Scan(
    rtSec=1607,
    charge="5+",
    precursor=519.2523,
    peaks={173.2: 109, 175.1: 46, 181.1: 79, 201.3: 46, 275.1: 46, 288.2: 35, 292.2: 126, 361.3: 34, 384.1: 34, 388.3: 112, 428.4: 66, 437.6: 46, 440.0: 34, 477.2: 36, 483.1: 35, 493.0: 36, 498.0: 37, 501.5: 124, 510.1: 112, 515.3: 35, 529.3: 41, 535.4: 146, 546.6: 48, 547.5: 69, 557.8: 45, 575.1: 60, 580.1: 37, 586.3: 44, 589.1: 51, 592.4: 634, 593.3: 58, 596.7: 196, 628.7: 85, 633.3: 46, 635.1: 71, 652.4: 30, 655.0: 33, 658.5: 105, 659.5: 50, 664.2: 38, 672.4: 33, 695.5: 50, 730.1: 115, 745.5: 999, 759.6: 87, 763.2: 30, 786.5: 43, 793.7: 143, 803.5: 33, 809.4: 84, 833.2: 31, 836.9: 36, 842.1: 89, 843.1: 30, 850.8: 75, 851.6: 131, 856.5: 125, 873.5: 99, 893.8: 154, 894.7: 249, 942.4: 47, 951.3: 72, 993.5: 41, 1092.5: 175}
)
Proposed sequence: TVEMHHEEVPKAEPGDNVGFNVR selected as M+1 0.99
Formula: C111H171N33O37S
Theoretical neutral mass: 2590.2234 Da
Explained intensity: 30%
Bonds covered: 9 of 22
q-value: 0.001
Order not shown by the fragments: T1-V2, E3-E8, P10-E13, P14-D16, N17-V18, N21-V22
Marked peaks:
175.1 → y1
388.3 → y3
535.4 → y4
592.4 → y5
201.3 → b2
993.5 → b8
1092.5 → b9
759.6 → b13++
893.8 → b16++
596.7 → b16+++
173.2 → a2
593.3 → y5 isotope

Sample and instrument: Recorded for this sample: run type: fraction series; organism: Candidatus Nanohaloarchaeum antarcticus with Halorubrum lacusprofundi (enrichment co-culture); material: cells (whole cell protein extract); extract: SDS-PAGE gel slice, in-gel trypsin digest; fraction: gel slice 52-95 kDa. Digestion of the proteins employed trypsin. Mass spectrometer used: Orbitrap Fusion Lumos. Fragment m/z values are accurate only to about 0.5.